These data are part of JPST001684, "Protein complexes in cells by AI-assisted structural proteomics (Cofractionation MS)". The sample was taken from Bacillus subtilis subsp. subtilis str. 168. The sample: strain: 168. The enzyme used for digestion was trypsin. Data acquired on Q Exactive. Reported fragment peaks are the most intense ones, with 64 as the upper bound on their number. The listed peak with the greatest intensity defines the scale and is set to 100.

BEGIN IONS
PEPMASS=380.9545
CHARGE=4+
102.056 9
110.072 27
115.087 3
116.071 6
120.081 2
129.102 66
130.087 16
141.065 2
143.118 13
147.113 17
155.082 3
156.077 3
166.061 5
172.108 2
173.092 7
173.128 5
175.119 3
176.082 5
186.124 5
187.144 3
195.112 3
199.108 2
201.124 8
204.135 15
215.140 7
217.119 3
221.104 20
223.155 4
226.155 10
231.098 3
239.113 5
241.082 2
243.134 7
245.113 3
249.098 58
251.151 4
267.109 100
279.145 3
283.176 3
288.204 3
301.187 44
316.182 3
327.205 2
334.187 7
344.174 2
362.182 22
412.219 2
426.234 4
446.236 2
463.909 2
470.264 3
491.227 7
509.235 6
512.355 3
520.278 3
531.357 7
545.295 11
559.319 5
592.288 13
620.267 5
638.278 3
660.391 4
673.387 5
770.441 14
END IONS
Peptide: IEHIEEPKTE[Methyl]PGK 0.85
Mods: methylation on E10
Calculated monoisotopic mass: 1519.7882 Da
Mass error: +0.4 ppm
Explained intensity: 44%
Backbone bonds with an ion: 7 of 12
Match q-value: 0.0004
Species: Bacillus subtilis
Neutral mass: 1519.789 Da
Order not fixed by the main ion series: I1-E2, H3-E6, T9-E10
Peak annotations: Imm-E at 102.056, Imm-H at 110.072, y1-H2O at 129.102, y1-NH3 at 130.087, y1 at 147.113, y2-H2O at 186.124, y2 at 204.135, a2 at 215.140, b2 at 243.134, y3-H2O at 283.176, y3 at 301.187, int(PKT) at 327.205, b3-H2O at 362.182, y4-H2O at 426.234, int(PKTE[Methyl]) at 470.264, int(EHIE) at 509.235, y5 at 545.295, y6 at 673.387, y7 at 770.441